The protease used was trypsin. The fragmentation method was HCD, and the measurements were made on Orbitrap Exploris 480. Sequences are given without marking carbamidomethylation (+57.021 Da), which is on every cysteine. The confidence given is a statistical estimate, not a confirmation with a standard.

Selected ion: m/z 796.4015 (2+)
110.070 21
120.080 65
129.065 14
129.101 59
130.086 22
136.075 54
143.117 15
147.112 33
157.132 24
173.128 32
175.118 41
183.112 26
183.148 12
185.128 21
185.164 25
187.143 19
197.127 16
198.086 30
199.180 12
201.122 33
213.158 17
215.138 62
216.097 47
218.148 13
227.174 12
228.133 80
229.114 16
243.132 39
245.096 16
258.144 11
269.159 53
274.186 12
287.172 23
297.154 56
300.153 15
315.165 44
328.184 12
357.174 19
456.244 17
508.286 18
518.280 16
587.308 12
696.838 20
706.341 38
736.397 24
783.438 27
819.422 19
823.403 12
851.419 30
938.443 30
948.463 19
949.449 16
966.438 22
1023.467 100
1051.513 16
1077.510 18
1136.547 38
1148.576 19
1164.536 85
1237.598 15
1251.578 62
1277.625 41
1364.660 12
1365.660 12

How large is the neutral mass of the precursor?
Applying (m/z − 1.00728) × 2 yields 1590.788 Da.

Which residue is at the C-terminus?
R = arginine.

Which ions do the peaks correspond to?
175.118 y1 +R
508.286 y4 +GYL
736.397 y6 +VE
851.419 y7 +D
966.438 y8 +N[Deamidated]
1023.467 y9 +G
1136.547 y10 +L
1251.578 y11 +D
1364.660 y12 +I
129.065 b2 +GA
228.133 b3 +V
456.244 b5 +ID
938.443 b10-NH3
328.184 int VID
136.075 immonium Y
1365.660 y12 isotope

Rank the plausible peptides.
GAVIDLGN[Deamidated]DVEGYLR
ID confidence: 99%

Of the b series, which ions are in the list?
b2, b3 and b5.

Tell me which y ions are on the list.
y1, y4, y6, y7, y8, y9, y10, y11 and y12.

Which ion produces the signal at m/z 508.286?
The signal at m/z 508.286 corresponds to y4, namely the last 4 residues (GYLR), charge 1+.